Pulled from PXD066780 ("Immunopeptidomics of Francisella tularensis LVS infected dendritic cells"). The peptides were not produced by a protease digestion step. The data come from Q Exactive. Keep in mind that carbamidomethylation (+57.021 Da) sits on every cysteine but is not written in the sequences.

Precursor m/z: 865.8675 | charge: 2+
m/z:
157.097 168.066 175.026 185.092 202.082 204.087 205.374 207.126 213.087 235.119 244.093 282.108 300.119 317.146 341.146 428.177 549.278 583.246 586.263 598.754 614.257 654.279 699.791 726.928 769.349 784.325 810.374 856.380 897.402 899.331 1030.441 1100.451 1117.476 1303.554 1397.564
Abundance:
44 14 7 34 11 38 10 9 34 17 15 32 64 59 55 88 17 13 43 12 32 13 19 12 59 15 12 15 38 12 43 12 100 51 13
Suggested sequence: SPDQWSSSSPHSNISD
How sure: firm
Also possible: none found
Modifications: none | Chemical formula: C71H103N21O30 | Calculated monoisotopic mass: 1729.7180 Da | Matched intensity: 77% | Cleavages seen: 9 of 15 | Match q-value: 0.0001 | Protein: Neurogenic locus notch homolog protein 1 (Notch1, Q01705) | Precursor neutral mass: 1729.720 Da | Order not shown by the fragments: S1-P2, P10-H11, S12-N13, I14-D16
Annotation: 1117.476 -> y11, 428.177 -> b4, 300.119 -> b3, 769.349 -> y7, 341.146 -> int(PDQ), 1303.554 -> y12, 157.097 -> a2, 1030.441 -> y10, 586.263 -> a5, 213.087 -> int(PD), 185.092 -> b2, 282.108 -> b3-H2O, 614.257 -> b5, 549.278 -> int(PHSNI), 235.119 -> int(PH), 244.093 -> int(DQ), 856.380 -> y8, 1397.564 -> b13, 654.279 -> y6-H2O, 1100.451 -> y11-NH3, 598.754 -> b11(2+), 202.082 -> int(SN), 207.126 -> int(PH-CO)